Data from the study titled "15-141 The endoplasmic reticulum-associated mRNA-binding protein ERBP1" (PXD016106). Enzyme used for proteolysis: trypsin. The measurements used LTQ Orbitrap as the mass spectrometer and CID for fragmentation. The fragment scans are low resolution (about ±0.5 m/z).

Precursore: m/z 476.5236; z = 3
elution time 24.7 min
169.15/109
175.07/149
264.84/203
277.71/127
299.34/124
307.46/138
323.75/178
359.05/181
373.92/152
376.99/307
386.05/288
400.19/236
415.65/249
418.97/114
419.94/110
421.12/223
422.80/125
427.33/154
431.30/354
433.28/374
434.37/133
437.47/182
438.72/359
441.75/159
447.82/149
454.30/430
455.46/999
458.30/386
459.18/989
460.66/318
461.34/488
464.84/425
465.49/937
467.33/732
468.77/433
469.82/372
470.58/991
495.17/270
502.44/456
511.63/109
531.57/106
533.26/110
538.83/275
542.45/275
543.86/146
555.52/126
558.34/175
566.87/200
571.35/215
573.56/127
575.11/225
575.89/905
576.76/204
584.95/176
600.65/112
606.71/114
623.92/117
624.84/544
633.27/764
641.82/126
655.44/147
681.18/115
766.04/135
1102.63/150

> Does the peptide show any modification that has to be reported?
Yes, oxidation on M9 and carbamidomethylation on C10.

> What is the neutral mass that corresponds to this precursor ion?
The calculation (m/z − 1.00728) × 3 returns 1426.549 Da.

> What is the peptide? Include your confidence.
YNSHEDDLM(+15.99)C(+57.02)K - 95%

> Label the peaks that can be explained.
454.30 y3 | 575.89 y9(2+) | 502.44 b4 | 373.92 b6(2+) | 431.30 b7(2+) | 470.58 precursor-H2O(3+)

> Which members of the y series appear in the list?
y3 and y9.

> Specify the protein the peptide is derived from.
T-complex protein 1 subunit gamma (Tb08.28L1.90, Q57YZ8), residues 164 to 174.

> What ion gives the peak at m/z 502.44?
m/z 502.44 is labelled b4, which refers to the first 4 residues (YNSH), charge 1+.